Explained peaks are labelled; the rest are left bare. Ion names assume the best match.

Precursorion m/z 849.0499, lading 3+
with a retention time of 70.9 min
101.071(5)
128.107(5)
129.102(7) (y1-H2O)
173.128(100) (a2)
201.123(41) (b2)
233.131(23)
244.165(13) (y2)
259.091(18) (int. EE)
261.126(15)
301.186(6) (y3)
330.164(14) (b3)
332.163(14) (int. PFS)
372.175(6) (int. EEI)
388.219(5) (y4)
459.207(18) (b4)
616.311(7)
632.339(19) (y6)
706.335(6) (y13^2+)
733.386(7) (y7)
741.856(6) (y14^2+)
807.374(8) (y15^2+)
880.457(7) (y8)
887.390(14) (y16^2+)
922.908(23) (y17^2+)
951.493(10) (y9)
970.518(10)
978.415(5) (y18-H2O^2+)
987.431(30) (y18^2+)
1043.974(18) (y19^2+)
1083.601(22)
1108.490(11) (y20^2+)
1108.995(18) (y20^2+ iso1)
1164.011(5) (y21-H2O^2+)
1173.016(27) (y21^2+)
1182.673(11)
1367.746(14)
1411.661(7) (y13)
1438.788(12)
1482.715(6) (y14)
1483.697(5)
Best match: TVEEIEAC[+57.0215]MAGC[+57.0215]DKAFTPFSGPK
Chance of being right: 99%
Modified residues: carbamidomethylation on C8 and carbamidomethylation on C12
Explained intensity: 78%
Source protein: Xaa-Pro dipeptidase (PEPD, P12955)
Order not shown by the fragments: T1-V2, G11-K14, P18-F19, P22-K23

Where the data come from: The sample derives from Homo sapiens. Experimental condition: extract: whole proteome; method: triplex SILAC (light/medium/heavy), basic reversed-phase fractionation, Q Exactive; silac mix: light lenalidomide 1 uM, medium lenalidomide 10 uM, heavy DMSO; fraction: 07. Proteins were digested with trypsin. The method of fragmentation was HCD.